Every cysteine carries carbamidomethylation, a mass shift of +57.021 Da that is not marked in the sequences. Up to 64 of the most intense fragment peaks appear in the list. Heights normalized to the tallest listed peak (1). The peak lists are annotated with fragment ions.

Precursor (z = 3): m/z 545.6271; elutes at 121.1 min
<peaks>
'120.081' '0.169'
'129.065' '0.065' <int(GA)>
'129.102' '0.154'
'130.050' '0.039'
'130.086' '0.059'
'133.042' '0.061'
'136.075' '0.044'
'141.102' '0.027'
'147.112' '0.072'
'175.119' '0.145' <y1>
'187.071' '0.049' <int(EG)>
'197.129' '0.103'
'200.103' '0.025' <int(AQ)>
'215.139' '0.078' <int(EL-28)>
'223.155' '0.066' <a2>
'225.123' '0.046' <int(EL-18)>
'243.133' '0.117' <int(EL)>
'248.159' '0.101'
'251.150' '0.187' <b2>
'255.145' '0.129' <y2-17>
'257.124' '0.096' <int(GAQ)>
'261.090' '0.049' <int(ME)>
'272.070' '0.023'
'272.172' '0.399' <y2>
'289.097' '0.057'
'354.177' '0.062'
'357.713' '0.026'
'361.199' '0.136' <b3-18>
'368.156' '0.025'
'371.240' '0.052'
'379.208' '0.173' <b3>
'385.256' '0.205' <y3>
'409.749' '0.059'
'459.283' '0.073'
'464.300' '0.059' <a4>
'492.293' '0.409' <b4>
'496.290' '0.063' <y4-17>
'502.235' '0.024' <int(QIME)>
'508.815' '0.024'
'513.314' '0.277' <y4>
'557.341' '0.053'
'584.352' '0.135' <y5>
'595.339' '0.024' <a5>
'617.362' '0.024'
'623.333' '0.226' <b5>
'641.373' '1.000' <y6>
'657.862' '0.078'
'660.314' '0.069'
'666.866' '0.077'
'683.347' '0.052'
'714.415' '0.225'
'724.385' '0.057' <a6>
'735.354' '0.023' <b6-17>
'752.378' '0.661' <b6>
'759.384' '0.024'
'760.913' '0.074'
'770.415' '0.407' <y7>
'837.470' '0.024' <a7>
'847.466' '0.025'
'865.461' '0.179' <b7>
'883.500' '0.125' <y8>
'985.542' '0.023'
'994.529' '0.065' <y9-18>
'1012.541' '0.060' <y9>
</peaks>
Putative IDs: {"HLQIMELEGAQLPR": "confident, 99%"}
Modifications: none | Formula: C71H119N21O21S | Monoisotopic mass: 1633.8610 Da | Precursor error: -0.9 ppm | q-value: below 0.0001 | Source protein: Lipoprotein 28 (nlpA, Q8XC50) | Position in protein: 177-190 | Taxon: Escherichia coli | Neutral mass: 1633.859 Da | Stretches of unproven order: H1-L2

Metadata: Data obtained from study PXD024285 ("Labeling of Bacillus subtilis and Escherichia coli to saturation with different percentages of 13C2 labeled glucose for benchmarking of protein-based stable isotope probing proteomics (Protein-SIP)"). Species listed for the study: Escherichia coli and Bacillus subtilis subsp. subtilis 6051-HGW. The sample: strain: K12; material: cells; medium: M9 minimal medium with glucose; treatment: glucose-2-13C labeling; dose: 0% 13C2 glucose (natural abundance). Digestion protease: trypsin. Run on Q Exactive Plus, fragmented with HCD.